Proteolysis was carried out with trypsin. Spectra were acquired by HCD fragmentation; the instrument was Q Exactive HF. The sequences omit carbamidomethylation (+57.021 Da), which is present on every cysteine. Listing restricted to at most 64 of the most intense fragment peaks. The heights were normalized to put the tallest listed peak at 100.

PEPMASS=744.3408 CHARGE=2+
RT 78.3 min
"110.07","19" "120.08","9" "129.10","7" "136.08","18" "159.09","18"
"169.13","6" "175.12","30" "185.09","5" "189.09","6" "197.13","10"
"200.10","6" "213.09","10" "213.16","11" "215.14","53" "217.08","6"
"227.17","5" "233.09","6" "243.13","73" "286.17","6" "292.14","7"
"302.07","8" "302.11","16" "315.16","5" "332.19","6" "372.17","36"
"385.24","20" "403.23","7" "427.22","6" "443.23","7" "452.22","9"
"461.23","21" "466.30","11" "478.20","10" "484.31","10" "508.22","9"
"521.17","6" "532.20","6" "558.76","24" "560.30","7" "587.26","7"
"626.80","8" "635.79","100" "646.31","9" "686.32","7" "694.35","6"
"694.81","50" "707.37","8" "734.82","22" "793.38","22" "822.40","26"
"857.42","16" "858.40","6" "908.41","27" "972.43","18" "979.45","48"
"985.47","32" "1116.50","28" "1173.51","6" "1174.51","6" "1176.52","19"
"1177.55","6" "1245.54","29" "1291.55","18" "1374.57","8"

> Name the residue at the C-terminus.
The residue is lysine (K).

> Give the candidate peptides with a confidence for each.
IEEMYDFVEQGK
Probability: 99%

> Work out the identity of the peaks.
332.19 (y3), 461.23 (y4), 560.30 (y5), 707.37 (y6), 822.40 (y7), 1116.50 (y9), 558.76 (y9++), 1245.54 (y10), 243.13 (b2), 372.17 (b3), 129.10 (y1-H2O), 315.16 (y3-NH3), 215.14 (a2), 120.08 (F immonium), 136.08 (Y immonium)

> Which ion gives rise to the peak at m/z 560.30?
The ion observed at m/z 560.30 is y5. It represents the last 5 residues (VEQGK), charge 1+.